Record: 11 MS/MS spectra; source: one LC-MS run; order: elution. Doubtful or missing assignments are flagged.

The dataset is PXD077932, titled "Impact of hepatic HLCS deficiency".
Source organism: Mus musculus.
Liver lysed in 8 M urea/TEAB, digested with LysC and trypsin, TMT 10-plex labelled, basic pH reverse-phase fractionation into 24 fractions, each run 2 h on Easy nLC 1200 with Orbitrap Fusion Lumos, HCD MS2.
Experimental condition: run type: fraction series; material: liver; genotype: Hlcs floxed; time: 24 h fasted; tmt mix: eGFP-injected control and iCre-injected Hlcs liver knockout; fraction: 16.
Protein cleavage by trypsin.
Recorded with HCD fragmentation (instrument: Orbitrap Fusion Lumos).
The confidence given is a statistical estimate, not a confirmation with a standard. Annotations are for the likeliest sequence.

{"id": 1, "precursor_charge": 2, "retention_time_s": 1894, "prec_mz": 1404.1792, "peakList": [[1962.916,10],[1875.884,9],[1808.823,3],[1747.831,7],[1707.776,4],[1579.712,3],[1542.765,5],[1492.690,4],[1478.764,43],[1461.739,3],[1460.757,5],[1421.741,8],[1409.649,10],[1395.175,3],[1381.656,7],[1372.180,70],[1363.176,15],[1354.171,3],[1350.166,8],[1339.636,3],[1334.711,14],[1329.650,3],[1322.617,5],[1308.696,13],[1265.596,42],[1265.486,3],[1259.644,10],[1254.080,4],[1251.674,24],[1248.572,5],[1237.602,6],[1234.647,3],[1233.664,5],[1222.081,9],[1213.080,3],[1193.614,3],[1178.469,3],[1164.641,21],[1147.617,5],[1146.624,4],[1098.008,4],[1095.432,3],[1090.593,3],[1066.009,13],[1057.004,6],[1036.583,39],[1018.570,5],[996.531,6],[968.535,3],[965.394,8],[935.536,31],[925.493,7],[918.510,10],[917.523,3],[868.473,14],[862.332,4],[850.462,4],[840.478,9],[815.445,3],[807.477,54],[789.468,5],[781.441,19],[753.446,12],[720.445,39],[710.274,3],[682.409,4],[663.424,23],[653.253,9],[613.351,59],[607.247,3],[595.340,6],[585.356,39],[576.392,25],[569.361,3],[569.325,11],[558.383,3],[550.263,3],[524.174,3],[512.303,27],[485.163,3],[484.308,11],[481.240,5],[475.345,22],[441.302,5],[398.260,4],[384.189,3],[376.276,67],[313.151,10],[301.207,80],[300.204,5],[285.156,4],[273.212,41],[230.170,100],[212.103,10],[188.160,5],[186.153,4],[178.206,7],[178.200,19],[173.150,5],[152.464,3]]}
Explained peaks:
internal PN 212.10
whole tag 230.17
a1 273.21
b1 301.21
internal PNT 313.15
y1 376.28
internal NTPA 384.19
b2 398.26
y2 475.35
internal PNTPA 481.24
a3 484.31
b3 512.30
y3-H2O 558.38
y3 576.39
a4 585.36
b4-H2O 595.34
b4 613.35
y4 663.42
y5 720.45
a6 753.45
b6 781.44
y6-H2O 789.47
y6 807.48
a7 840.48
b7-H2O 850.46
b7 868.47
y7-H2O 917.52
y7-NH3 918.51
b8 925.49
y7 935.54
a9 968.54
b9 996.53
y8-H2O 1018.57
y8 1036.58
y21-CH4SO²⁺ 1066.01
y21²⁺ 1098.01
y9-H2O 1146.62
y9-NH3 1147.62
y9 1164.64
y24-CH4SO²⁺ 1222.08
y10-H2O 1233.66
y10-NH3 1234.65
a12 1237.60
b12-NH3 1248.57
y10 1251.67
y24²⁺ 1254.08
b12 1265.60
b13 1322.62
y11-CH4SO 1334.71
prec-CH4SO²⁺ 1372.18
a14 1381.66
prec-H2O²⁺ 1395.18
b14 1409.65
y12-CH4SO 1421.74
y13-CH4SO 1478.76
b15-CH4SO 1492.69
y13 1542.77
b16-CH4SO 1579.71
b17-CH4SO 1707.78
y16-CH4SO 1747.83
b18-CH4SO 1808.82
y18-CH4SO 1875.88
y19-CH4SO 1962.92
Leading candidate: (+229.16)-APNTPASGAN(-17.03)GDGSM(+15.99)SQTQSGSTVK(+229.16)
Match confidence: 70%

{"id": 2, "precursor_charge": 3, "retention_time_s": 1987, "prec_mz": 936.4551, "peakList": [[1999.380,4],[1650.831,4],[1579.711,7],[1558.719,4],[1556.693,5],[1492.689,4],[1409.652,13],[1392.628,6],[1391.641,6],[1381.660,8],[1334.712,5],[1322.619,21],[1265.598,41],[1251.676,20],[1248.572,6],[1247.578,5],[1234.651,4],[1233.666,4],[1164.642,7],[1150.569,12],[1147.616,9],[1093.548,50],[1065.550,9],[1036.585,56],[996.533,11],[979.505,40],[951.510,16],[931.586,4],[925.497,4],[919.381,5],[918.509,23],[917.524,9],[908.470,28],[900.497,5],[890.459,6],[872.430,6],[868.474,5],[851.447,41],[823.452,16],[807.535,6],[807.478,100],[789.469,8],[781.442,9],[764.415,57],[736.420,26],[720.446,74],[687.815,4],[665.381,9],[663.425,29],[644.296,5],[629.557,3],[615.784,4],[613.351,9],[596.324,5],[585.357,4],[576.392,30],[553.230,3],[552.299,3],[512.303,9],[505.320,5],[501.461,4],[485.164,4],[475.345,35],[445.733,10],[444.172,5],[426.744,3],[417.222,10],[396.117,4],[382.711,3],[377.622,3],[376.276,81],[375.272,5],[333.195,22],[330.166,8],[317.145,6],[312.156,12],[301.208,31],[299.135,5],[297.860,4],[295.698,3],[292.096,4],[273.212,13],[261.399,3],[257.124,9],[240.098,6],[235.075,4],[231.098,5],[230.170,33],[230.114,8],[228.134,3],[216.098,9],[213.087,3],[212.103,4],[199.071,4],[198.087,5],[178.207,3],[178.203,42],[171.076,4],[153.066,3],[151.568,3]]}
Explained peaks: no assignments
Leading candidate: no reliable match

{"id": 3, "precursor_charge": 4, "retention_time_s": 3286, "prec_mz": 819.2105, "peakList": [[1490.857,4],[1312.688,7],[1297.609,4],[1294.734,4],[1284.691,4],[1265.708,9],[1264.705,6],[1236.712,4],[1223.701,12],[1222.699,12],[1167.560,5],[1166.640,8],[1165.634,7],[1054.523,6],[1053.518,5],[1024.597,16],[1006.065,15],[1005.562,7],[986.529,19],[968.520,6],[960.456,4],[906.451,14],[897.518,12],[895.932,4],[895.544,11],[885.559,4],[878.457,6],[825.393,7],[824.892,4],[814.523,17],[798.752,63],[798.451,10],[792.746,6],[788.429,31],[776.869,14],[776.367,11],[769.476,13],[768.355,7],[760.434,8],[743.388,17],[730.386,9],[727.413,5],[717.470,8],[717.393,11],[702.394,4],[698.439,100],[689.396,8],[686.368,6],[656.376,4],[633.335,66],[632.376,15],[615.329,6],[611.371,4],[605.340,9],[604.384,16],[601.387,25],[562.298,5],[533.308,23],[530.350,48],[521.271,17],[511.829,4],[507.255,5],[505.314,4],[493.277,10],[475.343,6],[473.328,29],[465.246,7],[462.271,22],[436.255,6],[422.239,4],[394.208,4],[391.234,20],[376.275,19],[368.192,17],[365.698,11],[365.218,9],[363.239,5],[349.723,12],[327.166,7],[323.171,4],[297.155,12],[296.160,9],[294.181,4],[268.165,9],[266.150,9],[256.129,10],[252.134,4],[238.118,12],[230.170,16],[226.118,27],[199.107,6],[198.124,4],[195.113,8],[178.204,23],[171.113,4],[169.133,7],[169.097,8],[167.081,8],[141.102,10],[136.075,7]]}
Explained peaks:
imm. Y 136.08
whole tag 230.17
y1 376.28
b4 615.33
b5 686.37
b6 743.39
a7 878.46
b7 906.45
b8 1053.52
b8 M+1 1054.52
b9 1167.56
y15²⁺ 1265.71
Leading candidate: (+229.16)-AANEAGYFNEEM(+15.99)APIEVK(+229.16)TK(+229.16)K(+229.16) via the M+1 peak
Match confidence: 55%

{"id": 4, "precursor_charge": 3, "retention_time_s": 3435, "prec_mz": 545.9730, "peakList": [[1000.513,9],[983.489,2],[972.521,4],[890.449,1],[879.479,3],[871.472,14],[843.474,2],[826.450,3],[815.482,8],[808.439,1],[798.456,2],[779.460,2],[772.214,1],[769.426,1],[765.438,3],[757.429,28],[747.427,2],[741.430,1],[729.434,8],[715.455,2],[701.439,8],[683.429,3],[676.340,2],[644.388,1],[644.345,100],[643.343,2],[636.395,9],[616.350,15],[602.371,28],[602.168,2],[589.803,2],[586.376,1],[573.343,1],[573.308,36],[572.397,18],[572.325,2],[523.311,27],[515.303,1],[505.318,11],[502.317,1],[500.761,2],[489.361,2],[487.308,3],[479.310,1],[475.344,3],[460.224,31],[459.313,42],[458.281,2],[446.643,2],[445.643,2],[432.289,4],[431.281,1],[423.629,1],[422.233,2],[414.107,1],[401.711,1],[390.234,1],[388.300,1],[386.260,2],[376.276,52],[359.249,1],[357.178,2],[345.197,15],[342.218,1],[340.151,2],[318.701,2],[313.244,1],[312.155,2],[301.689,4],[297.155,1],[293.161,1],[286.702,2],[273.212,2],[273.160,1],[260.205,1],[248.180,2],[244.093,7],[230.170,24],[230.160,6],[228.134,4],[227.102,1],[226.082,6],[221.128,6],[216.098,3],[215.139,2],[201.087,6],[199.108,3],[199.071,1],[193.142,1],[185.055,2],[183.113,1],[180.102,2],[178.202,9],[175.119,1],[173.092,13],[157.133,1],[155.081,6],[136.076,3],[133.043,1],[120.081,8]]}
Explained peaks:
internal NE-CO 216.10
internal NE-H2O 226.08
internal IN 228.13
whole tag 230.17
internal NE 244.09
y3-CH4SO²⁺ 286.70
y3²⁺ 318.70
b1 345.20
internal INE 357.18
y1-NH3 359.25
y1 376.28
y2-CH4SO 459.31
b2 460.22
y2 523.31
y3-CH4SO 572.40
b3 573.31
a4 616.35
y3 636.40
b4 644.35
y4-CH4SO 701.44
a5 729.43
y4-H2O 747.43
b5 757.43
y4 765.44
y5-CH4SO 815.48
a6 843.47
b6 871.47
y5 879.48
a7 972.52
b7-NH3 983.49
b7 1000.51
Leading candidate: (+229.16)-N(+0.98)DIAINELM(+15.99)K(+229.16)
Match confidence: 99%
Order taken from the database: none

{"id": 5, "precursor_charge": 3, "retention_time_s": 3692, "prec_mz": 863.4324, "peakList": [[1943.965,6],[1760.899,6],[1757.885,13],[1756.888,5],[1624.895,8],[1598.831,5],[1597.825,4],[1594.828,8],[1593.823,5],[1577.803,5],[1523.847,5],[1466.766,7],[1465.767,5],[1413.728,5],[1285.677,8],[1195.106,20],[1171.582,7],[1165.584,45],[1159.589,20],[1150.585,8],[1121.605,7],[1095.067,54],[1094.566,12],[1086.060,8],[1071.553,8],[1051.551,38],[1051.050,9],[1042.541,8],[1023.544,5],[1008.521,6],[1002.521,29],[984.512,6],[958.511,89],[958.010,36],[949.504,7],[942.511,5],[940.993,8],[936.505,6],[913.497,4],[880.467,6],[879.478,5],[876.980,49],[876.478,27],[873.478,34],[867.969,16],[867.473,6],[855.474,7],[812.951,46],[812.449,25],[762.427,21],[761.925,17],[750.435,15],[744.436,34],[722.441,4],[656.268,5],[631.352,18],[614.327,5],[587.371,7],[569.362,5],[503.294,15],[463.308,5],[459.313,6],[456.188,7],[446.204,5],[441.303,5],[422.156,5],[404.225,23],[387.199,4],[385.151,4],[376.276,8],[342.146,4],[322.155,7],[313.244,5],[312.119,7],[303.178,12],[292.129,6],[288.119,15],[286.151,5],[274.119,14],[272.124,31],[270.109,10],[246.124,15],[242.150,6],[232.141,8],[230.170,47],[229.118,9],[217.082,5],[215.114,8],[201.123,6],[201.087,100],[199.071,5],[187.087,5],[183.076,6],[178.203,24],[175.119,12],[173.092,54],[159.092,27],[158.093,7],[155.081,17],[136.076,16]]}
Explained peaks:
imm. Y 136.08
y1-NH3 158.09
imm. W 159.09
a2 173.09
y1 175.12
b2-H2O 183.08
internal ES-H2O 199.07
b2 201.09
internal VT 201.12
y2-NH3 215.11
internal ES 217.08
whole tag 230.17
y2 232.14
internal LQ 242.15
internal SW-CO 246.12
internal AES-H2O 270.11
b3 272.12
internal SW 274.12
y3-NH3 286.15
internal AES 288.12
internal YQ 292.13
y3 303.18
y4-NH3 387.20
y4 404.23
internal YEE 422.16
internal TK(+229.16)-H2O 441.30
internal TK(+229.16) 459.31
y5 503.29
internal QTK(+229.16)-H2O 569.36
internal QTK(+229.16) 587.37
y6-NH3 614.33
y6 631.35
b6-H2O 656.27
y7 744.44
internal YQTK(+229.16) 750.44
y11²⁺ 761.93
y11²⁺ M+1 762.43
y12²⁺ 812.45
y12²⁺ M+1 812.95
y8-H2O 855.47
y13-H2O²⁺ 867.47
y13-NH3²⁺ 867.97
y8 873.48
y13²⁺ 876.48
y13²⁺ M+1 876.98
y14-NH3²⁺ 949.50
y14²⁺ 958.01
y9-H2O 984.51
y9 1002.52
y15-NH3²⁺ 1042.54
y15²⁺ 1051.05
y16-NH3²⁺ 1086.06
y16²⁺ 1094.57
y10 1165.58
Leading candidate: AEAESWYQTK(+229.16)YEELQVTAGR
Match confidence: 99%
Order taken from the database: A1-E2

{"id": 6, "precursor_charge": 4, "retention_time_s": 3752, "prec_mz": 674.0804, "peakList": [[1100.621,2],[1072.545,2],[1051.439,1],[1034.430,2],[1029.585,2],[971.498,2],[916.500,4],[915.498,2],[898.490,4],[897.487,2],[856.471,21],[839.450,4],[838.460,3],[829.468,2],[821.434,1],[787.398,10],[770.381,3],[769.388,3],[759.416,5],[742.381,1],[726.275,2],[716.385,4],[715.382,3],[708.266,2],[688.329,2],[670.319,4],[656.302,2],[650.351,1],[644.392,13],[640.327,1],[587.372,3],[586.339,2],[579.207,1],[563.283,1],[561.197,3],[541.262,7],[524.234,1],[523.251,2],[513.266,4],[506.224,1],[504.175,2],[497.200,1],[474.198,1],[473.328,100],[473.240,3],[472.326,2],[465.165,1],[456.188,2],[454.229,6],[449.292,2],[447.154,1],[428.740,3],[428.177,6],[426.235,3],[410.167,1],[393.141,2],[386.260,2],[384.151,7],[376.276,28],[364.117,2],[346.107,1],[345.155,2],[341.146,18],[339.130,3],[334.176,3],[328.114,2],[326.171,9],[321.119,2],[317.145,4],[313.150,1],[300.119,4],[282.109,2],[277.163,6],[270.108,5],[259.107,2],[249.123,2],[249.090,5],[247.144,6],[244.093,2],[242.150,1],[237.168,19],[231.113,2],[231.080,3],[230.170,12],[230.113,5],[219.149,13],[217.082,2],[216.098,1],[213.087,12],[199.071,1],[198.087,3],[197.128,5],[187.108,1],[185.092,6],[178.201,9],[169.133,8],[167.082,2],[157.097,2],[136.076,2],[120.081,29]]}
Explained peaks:
imm. F 120.08
internal SP-CO 157.10
internal SP-H2O 167.08
internal PV-CO 169.13
internal SP 185.09
internal VS 187.11
internal PV 197.13
internal GGT-H2O 198.09
internal TD-H2O 199.07
internal PD 213.09
internal GGT 216.10
internal TD 217.08
a2 219.15
whole tag 230.17
internal TM(+15.99)-H2O 231.08
y2²⁺ 237.17
internal QL 242.15
internal DQ 244.09
b2 247.14
internal TM(+15.99) 249.09
internal PDG 270.11
internal SPD-H2O 282.11
internal SPD 300.12
internal PVE 326.17
internal DPD 328.11
b3 334.18
internal PDQ 341.15
internal M(+15.99)TD-H2O 346.11
internal M(+15.99)TD 364.12
y1 376.28
internal PDGN 384.15
internal SPDQ 428.18
y6²⁺ 428.74
internal PDQL 454.23
internal TM(+15.99)TD 465.17
internal PVEF 473.24
y2 473.33
y3 587.37
y4 644.39
internal PDQLPV 650.35
b6-H2O 656.30
y5 759.42
b7-H2O 769.39
b7 787.40
y6-H2O 838.46
y6-NH3 839.45
y6 856.47
y7 971.50
y8 1072.55
Leading candidate: FVSPDQLPVEFGGTM(+15.99)TDPDGNPK(+229.16)
Match confidence: 95%
Order taken from the database: F1-V2, P4-L7, P8-M15

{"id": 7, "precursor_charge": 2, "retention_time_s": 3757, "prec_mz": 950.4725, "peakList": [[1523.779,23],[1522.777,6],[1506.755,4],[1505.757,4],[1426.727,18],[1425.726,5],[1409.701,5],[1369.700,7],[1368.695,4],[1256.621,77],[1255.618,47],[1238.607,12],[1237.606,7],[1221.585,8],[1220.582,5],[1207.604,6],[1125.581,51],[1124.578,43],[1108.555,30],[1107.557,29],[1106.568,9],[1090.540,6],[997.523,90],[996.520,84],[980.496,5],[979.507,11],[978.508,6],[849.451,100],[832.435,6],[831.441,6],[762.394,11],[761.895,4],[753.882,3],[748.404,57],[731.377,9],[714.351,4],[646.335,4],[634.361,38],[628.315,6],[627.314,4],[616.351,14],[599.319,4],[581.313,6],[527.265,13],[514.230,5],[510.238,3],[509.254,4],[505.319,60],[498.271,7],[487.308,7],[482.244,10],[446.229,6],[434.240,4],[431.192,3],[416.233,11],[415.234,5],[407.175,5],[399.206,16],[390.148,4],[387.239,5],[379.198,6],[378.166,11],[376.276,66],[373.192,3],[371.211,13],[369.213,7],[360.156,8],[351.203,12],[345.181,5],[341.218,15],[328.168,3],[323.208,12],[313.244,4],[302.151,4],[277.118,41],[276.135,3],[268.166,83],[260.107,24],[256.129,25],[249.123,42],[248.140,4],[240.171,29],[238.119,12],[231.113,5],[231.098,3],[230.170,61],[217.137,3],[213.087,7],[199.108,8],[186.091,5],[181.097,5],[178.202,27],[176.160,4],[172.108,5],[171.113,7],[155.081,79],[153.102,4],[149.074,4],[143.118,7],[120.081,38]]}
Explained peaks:
imm. F 120.08
internal GI-CO 143.12
internal PG 155.08
internal GI 171.11
internal TP-H2O 181.10
internal TP 199.11
internal ET-H2O 213.09
whole tag 230.17
internal ET 231.10
internal TPG-H2O 238.12
internal QF-CO 248.14
a2 249.12
internal TPG 256.13
internal MQ 260.11
internal PGI 268.17
internal QF 276.14
b2 277.12
internal GIM 302.15
b3-H2O 360.16
internal TPGI 369.21
internal IMQ 373.19
y1 376.28
b3 378.17
internal PGIM 399.21
internal MQF 407.18
y2-H2O 487.31
y2 505.32
b5-H2O 514.23
internal PGIMQ 527.27
y3-H2O 616.35
b6-H2O 627.31
y8²⁺ 628.32
y3 634.36
y4-NH3 731.38
y4 748.40
y11²⁺ 761.90
y5-H2O 831.44
y5 849.45
y6-H2O 978.51
y6 996.52
y6 M+1 997.52
y7-H2O 1106.57
y7-NH3 1107.56
y7-NH3 M+1 1108.56
y7 1124.58
y7 M+1 1125.58
y8-H2O 1237.61
y8 1255.62
y9 1368.70
y9 M+1 1369.70
y10 1425.73
y11-NH3 1505.76
y11-NH3 M+1 1506.76
y11 1522.78
Leading candidate: FETPGIMQFTNEEK(+229.16)
Match confidence: 99%
Order taken from the database: F1-E2

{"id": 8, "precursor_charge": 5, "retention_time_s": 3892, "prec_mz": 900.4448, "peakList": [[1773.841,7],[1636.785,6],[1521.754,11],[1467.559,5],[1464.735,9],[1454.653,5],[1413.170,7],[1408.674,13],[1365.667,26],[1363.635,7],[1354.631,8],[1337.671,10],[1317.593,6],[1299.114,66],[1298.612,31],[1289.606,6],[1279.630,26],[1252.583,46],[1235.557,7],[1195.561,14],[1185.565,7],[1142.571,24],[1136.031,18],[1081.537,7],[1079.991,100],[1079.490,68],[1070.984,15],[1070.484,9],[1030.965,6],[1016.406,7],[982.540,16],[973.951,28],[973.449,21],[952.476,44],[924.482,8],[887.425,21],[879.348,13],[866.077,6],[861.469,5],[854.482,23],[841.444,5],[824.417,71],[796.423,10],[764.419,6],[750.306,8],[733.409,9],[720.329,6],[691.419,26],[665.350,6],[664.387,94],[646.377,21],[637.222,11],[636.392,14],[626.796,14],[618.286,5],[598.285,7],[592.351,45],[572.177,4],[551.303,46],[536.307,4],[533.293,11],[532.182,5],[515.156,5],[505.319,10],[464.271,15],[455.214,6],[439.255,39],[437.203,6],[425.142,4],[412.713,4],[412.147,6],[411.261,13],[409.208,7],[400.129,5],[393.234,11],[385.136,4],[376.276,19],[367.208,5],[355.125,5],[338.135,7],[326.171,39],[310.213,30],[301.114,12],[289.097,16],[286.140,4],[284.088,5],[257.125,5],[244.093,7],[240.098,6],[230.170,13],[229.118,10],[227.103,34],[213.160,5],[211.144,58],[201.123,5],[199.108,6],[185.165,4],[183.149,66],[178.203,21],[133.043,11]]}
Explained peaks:
imm. C(cam) 133.04
internal PI-CO 183.15
internal LV-CO 185.17
internal EP-CO 199.11
internal SI 201.12
internal PI 211.14
internal LV 213.16
internal EP 227.10
internal VE 229.12
whole tag 230.17
internal QN(+0.98) 244.09
internal QQ 257.13
internal N(+0.98)GL 286.14
internal C(+57.02)Q 289.10
internal QN(+0.98)G 301.11
internal LVP 310.21
internal VEP 326.17
y1 376.28
internal PDGD 385.14
b1 393.23
internal DGDH 425.14
internal PIVE 439.26
internal VEPE 455.21
b2 464.27
y2 505.32
internal C(+57.02)QQN(+0.98) 532.18
b3-H2O 533.29
internal PIVEP 536.31
b3 551.30
y3 592.35
a4 636.39
internal PDGDHD 637.22
b4-H2O 646.38
b4 664.39
internal PIVEPE 665.35
y4 691.42
a5 796.42
b5 824.42
y5 854.48
y20³⁺ 866.08
y12²⁺ 887.43
a6 924.48
b6 952.48
y14²⁺ 973.45
y14²⁺ M+1 973.95
y6 982.54
y15²⁺ 1030.97
y16-H2O²⁺ 1070.48
y16-NH3²⁺ 1070.98
y16²⁺ 1079.49
y16²⁺ M+1 1079.99
y17²⁺ 1136.03
y7 1142.57
y18²⁺ 1185.57
b8 1195.56
b9-NH3 1235.56
b9 1252.58
y8 1279.63
y20-H2O²⁺ 1289.61
y20²⁺ 1298.61
y20²⁺ M+1 1299.11
a10 1337.67
y21-NH3²⁺ 1354.63
b10 1365.67
y9 1408.67
b11 1464.74
y10 1521.75
y11 1636.79
y12 1773.84
Leading candidate: (+229.16)-YASIC(+57.02)QQN(+0.98)GLVPIVEPEVLPDGDHDLEHC(+57.02)QYVSEK(+229.16)
Match confidence: 90%
Alternatives: (+229.16)-YASIC(+57.02)QQ(+0.98)NGLVPIVEPEVLPDGDHDLEHC(+57.02)QYVSEK(+229.16), 10%
Localization is not certain.
Order taken from the database: Q7-N8, P12-E15, P16-E17, G22-D23

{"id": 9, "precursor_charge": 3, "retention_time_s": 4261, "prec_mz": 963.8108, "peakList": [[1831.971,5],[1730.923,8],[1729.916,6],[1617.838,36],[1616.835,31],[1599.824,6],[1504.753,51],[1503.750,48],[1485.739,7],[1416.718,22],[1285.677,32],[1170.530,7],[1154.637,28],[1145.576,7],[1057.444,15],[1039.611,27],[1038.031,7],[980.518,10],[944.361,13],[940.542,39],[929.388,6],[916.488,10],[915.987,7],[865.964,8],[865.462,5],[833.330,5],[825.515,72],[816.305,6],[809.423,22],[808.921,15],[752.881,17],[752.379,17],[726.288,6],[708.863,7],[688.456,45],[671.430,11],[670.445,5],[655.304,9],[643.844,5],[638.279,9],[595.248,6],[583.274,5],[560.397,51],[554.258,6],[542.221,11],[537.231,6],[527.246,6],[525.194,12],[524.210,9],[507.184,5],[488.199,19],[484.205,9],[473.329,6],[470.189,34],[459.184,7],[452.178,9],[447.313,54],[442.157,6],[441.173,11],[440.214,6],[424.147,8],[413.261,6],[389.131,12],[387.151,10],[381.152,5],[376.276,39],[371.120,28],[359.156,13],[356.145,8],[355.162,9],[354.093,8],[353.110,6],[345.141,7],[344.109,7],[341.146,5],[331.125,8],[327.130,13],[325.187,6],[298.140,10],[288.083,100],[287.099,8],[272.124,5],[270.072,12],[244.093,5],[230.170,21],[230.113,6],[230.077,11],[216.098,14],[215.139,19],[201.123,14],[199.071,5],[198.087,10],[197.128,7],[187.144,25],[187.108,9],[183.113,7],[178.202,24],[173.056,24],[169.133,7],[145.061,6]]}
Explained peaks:
a2 145.06
b2 173.06
internal VT-H2O 183.11
internal TI-CO 187.14
internal TI-H2O 197.13
internal TN-H2O 198.09
internal VT 201.12
internal TI 215.14
internal TN 216.10
internal ND 230.08
internal GAT 230.11
whole tag 230.17
internal DGA 244.09
b3-H2O 270.07
internal GDV 272.12
internal NDG 287.10
b3 288.08
internal TND 331.13
internal DGAT 345.14
a4 359.16
y1 376.28
internal DHQ 381.15
b4 387.15
y5²⁺ 413.26
y2 447.31
b5-H2O 470.19
b5 488.20
y3 560.40
b6-H2O 583.27
y4-H2O 670.45
y4-NH3 671.43
y4 688.46
y10²⁺ 708.86
y11²⁺ 752.38
y11²⁺ M+1 752.88
y12²⁺ 808.92
y12²⁺ M+1 809.42
y5 825.52
y13²⁺ 865.46
y13²⁺ M+1 865.96
y14²⁺ 915.99
y14²⁺ M+1 916.49
y6 940.54
y7 1039.61
y8 1154.64
y9 1285.68
y10 1416.72
y11-H2O 1485.74
y11 1503.75
y11 M+1 1504.75
y12 1616.84
y12 M+1 1617.84
y13 1729.92
y13 M+1 1730.92
Leading candidate: DGDVTITNDGATILSMMDVDHQIAK(+229.16)
Match confidence: 99%
Order taken from the database: D1-G2, I6-A11

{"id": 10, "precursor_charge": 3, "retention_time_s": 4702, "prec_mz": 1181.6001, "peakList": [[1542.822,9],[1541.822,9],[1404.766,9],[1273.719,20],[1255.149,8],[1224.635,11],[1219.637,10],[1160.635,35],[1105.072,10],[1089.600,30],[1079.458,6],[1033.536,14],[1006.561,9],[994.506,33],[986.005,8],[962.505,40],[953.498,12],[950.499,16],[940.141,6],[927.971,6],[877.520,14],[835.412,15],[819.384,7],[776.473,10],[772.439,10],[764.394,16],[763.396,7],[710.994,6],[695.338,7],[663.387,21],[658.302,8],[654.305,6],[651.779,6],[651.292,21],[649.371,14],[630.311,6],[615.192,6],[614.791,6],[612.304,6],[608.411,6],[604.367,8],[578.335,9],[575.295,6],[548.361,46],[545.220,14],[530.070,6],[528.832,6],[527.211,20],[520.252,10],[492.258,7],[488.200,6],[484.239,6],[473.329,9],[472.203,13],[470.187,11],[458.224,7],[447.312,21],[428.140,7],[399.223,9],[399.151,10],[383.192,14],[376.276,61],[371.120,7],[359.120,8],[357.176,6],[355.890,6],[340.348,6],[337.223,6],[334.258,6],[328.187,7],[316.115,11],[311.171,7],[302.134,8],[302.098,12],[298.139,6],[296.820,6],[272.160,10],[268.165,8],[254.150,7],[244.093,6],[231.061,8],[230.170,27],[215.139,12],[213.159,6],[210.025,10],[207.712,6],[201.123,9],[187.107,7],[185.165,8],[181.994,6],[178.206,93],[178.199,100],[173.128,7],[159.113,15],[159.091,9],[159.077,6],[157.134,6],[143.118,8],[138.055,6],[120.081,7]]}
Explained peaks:
a2 159.11
b2 187.11
whole tag 230.17
internal DAG 244.09
internal GIT-H2O 254.15
internal PGL 268.17
internal GIT 272.16
internal DDA 302.10
b3 302.13
internal DAGI 357.18
internal DDAG 359.12
y1 376.28
internal GLDP 383.19
b4-H2O 399.15
internal VIGE 399.22
y2 447.31
b5-H2O 470.19
b5 488.20
internal PGLDH 520.25
b6-H2O 527.21
b6 545.22
y3 548.36
a7 630.31
internal PGLDHM 651.29
b7 658.30
y4 663.39
y5 776.47
y6 877.52
b10-H2O 953.50
y16-CH4SO²⁺ 962.51
y16²⁺ 994.51
y7 1006.56
y8-CH4SO 1089.60
y9-CH4SO 1160.64
y9 1224.64
y10-CH4SO 1273.72
y11-CH4SO 1404.77
y12-CH4SO 1541.82
y12-CH4SO M+1 1542.82
Leading candidate: SVDDAGITVIGELGLDPGLDHMLAM(+15.99)ETIDTAK(+229.16)
Match confidence: 85%
Order taken from the database: S1-V2, D4-A5, T8-D16, P17-L23, A24-M25

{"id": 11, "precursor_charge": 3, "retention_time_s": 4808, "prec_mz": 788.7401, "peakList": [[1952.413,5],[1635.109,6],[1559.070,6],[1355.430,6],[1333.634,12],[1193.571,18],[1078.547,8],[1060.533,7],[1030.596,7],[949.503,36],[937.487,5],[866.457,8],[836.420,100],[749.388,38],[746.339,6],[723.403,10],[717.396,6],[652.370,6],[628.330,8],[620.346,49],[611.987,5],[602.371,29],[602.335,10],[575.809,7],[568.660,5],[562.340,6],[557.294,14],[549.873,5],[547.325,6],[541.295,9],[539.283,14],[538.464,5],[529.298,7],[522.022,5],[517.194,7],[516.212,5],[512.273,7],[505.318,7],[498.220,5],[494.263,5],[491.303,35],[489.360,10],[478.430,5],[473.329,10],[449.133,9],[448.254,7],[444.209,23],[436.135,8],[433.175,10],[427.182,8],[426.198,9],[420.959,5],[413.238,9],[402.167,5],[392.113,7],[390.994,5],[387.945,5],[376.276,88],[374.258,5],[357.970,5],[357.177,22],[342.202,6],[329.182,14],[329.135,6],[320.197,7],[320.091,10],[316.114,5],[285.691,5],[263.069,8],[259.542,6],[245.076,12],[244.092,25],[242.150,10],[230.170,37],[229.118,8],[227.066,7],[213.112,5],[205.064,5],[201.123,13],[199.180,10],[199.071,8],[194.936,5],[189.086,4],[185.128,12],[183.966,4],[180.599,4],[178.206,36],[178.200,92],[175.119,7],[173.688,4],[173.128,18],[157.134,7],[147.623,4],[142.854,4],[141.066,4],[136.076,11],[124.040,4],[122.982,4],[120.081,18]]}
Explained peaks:
internal IA-CO 157.13
a2 173.13
internal IA 185.13
b2 201.12
internal GM(+15.99) 205.06
internal DE-H2O 227.07
internal DI 229.12
whole tag 230.17
internal LQ 242.15
internal QD 244.09
internal DE 245.08
internal M(+15.99)D 263.07
internal GM(+15.99)D 320.09
b3 329.18
internal DII 342.20
internal LQD 357.18
y1 376.28
internal M(+15.99)DE 392.11
internal DIIA 413.24
b4-H2O 426.20
b4-NH3 427.18
internal LGM(+15.99)D 433.18
b4 444.21
internal GM(+15.99)DE 449.13
y2 491.30
a5 529.30
b5-H2O 539.28
b5 557.29
y3-H2O 602.34
y3 620.35
b6-H2O 652.37
b7-H2O 723.40
y4 749.39
y5 836.42
y6 949.50
y7-H2O 1060.53
y7 1078.55
y8 1193.57
y10-CH4SO 1333.63
Leading candidate: SLQDIIAILGM(+15.99)DELSEEDK(+229.16)
Match confidence: 99%
Order taken from the database: S1-L2, I6-M11